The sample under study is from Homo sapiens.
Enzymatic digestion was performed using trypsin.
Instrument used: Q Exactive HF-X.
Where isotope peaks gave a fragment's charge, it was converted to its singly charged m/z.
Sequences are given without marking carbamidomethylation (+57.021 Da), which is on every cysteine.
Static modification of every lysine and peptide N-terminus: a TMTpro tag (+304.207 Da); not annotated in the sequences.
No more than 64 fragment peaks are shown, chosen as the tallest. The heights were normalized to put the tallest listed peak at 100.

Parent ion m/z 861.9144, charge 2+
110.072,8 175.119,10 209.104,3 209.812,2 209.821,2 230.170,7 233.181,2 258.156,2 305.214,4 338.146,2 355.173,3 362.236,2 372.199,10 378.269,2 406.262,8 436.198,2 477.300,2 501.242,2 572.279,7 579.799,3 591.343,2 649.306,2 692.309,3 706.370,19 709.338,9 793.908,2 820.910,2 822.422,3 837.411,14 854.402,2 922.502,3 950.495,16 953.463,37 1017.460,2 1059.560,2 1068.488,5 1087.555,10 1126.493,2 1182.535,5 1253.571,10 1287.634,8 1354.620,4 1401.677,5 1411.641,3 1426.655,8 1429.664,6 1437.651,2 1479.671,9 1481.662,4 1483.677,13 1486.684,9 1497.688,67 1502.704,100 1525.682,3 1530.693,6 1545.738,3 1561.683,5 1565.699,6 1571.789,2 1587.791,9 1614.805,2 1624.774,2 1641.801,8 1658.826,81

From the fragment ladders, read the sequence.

Precursor m/z 861.9144 at 2+ works out to 1721.814 Da neutral mass.

Stepping through the y ions from the C-terminus, beginning from water plus a proton (19.018):
y1 175.119: +156.101 = R
y3 436.198: +261.079 = maybe C(+57.02) + T, or M(+15.99) + N; order not shown
y? 1017.460: +581.262 = a stretch that the mass alone does not identify
Subtracting the last y ion from MH+: 705.36 = a stretch that the mass alone does not identify

b ladder from the N-terminus, baseline proton = 1.007:
b1 406.262: +405.255 = T with the terminal +304.21
b2 477.300: +71.038 = A
b3 591.343: +114.043 = N
b4 706.370: +115.027 = D
b5 837.411: +131.041 = M
b6 950.495: +113.084 = L/I
b7 1087.555: +137.060 = H
b9 1287.634: +200.079 = maybe A + E; order not shown
b10 1401.677: +114.043 = N
Going from the last b ion to the whole peptide (MH+ minus water): 303.13 = maybe M(+15.99) + R; order not shown

Given the precursor mass, the b ion at 1401.677 and the y ion at 175.119 break bonds that are 147.03 apart: M(+15.99)

From these steps alone: TANDMLH<gap 200.079>NM[Oxidation]R. Leu and Ile weigh the same, so both are written L.

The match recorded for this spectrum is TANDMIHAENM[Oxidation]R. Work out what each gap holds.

200.079 Da is AE, whose residues add up to 200.080.
The peptide's calculated mass is 1721.815 Da.

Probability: 99%
Assigned peaks:
110.072	imm. H
175.119	y1
258.156	y2-CH4SO
305.214	cleaved tag
372.199	y3-CH4SO
378.269	a1
406.262	b1
436.198	y3
477.300	b2
501.242	y4-CH4SO
572.279	y5-CH4SO
579.799	b8(2+)
591.343	b3
706.370	b4
709.338	y6-CH4SO
822.422	y7-CH4SO
837.411	b5
922.502	a6
950.495	b6
953.463	y8-CH4SO
1017.460	y8
1059.560	a7
1068.488	y9-CH4SO
1087.555	b7
1182.535	y10-CH4SO
1253.571	y11-CH4SO
1287.634	b9
1401.677	b10
1530.693	b11-H2O